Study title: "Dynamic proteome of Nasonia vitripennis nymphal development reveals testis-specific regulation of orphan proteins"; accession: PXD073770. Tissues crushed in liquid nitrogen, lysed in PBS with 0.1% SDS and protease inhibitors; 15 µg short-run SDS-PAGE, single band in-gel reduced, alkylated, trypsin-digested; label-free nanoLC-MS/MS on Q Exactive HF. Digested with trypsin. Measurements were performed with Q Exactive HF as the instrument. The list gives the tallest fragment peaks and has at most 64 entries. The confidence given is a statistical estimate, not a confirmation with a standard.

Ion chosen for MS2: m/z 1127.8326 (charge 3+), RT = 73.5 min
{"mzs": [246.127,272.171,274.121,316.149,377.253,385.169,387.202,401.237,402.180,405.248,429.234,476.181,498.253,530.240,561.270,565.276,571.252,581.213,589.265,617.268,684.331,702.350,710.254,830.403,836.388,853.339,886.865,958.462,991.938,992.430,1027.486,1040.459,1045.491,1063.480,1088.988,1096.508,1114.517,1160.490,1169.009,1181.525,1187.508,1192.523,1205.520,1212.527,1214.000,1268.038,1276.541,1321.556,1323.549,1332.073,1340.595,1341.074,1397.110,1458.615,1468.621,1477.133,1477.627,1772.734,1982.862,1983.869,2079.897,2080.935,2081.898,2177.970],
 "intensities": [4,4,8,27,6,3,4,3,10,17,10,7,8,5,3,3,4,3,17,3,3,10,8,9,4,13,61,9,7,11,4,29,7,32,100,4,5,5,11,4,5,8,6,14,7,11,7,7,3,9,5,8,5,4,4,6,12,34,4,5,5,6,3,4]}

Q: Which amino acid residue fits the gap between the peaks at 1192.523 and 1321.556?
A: Peak-to-peak difference 129.033; matches glutamate (E), residue mass 129.043.

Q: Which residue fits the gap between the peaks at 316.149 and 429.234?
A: With a residue mass of 113.084, leucine or isoleucine (L/I) matches the gap of 113.085.

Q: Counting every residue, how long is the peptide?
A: 29 residues.

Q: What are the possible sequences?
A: SDIIC(+57.02)LQQSC(+57.02)PPPIPGC(+57.02)HEEPIGGFC(+57.02)C(+57.02)PR, probability 0.99

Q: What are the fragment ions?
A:
| m/z | ion |
|---|---|
| 246.127 | int(IC(+57.02)-CO) |
| 272.171 | y2 |
| 274.121 | int(IC(+57.02)) |
| 316.149 | b3 |
| 387.202 | int(IIC(+57.02)) |
| 401.237 | a4 |
| 402.180 | int(C(+57.02)LQ) |
| 405.248 | int(PPPI) |
| 429.234 | b4 |
| 530.240 | int(C(+57.02)LQQ) |
| 561.270 | a5 |
| 571.252 | b5-H2O |
| 581.213 | int(PGC(+57.02)HE) |
| 589.265 | b5 |
| 684.331 | b6-H2O |
| 702.350 | b6 |
| 710.254 | int(PGC(+57.02)HEE) |
| 830.403 | b7 |
| 853.339 | y7 |
| 886.865 | y15^2+ |
| 958.462 | b8 |
| 991.938 | y17^2+ |
| 1027.486 | b9-H2O |
| 1040.459 | y18^2+ |
| 1045.491 | b9 |
| 1063.480 | y9 |
| 1088.988 | y19^2+ |
| 1160.490 | y20-NH3^2+ |
| 1169.009 | y20^2+ |
| 1187.508 | b10-H2O |
| 1192.523 | y10 |
| 1205.520 | b10 |
| 1212.527 | y21^2+ |
| 1268.038 | y22-NH3^2+ |
| 1276.541 | y22^2+ |
| 1321.556 | y11 |
| 1332.073 | y23-NH3^2+ |
| 1340.595 | y23^2+ |
| 1397.110 | y24^2+ |
| 1458.615 | y12 |
| 1468.621 | y25-NH3^2+ |
| 1477.133 | y25^2+ |
| 1477.627 | y25^2+ iso1 |
| 1772.734 | y15 |
| 1982.862 | y17 |
| 1983.869 | y17 iso1 |
| 2079.897 | y18 |

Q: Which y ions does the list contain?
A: y2, y7, y9, y10, y11, y12, y15, y17, y18, y19, y20, y21, y22, y23, y24 and y25.

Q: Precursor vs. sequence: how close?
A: The calculated m/z equals 1127.8362; accordingly, the error equals -3.2 ppm.

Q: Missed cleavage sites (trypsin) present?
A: The peptide contains none.

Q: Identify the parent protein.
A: VWFC domain-containing protein (A0A7M7IMN5), residues 2501 to 2529; it is shared, with other genes numbering 1.